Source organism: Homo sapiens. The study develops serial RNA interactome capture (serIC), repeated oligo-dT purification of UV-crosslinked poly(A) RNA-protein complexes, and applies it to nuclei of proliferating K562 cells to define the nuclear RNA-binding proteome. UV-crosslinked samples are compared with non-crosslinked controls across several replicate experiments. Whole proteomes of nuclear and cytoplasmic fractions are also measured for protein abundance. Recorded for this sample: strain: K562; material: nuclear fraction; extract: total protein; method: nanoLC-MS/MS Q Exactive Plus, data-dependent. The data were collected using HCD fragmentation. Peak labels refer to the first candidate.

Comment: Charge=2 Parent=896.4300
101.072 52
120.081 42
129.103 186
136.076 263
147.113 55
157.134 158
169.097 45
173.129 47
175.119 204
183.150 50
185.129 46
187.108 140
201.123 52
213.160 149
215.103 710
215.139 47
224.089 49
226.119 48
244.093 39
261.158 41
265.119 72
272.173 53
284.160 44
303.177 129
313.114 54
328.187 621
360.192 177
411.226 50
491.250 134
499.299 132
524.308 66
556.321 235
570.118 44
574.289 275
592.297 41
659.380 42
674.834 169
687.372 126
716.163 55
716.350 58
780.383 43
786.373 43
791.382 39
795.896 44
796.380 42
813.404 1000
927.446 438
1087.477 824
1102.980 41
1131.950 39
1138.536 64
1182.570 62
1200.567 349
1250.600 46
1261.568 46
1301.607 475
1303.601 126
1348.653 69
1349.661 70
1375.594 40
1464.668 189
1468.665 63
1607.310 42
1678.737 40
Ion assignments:
immonium Q: 101.072
immonium Y: 136.076
y1: 175.119
a2: 187.108
int. VL: 213.160
b2: 215.103
int. TI: 215.139
int. YT: 265.119
y2: 303.177
b3: 328.187
b4: 491.250
y4: 499.299
y5: 556.321
b5-H2O: 574.289
b5: 592.297
b6-H2O: 687.372
y6: 716.350
y13-H2O²⁺: 780.383
y7-NH3: 796.380
y7: 813.404
y8: 927.446
y9: 1087.477
y10: 1200.567
y11: 1301.607
y12: 1464.668
Putative peptide: DVLYTIC(cam)NPC(cam)GPVQR
Posterior probability: 0.99
Mods: carbamidomethylation on C7 and carbamidomethylation on C10
Chemical formula: C76H122N22O24S2
Calculated monoisotopic mass: 1790.8444 Da
From protein: Heterogeneous nuclear ribonucleoprotein L (HNRNPL, P14866)
Protein positions: 209-223
Neutral mass: 1790.845 Da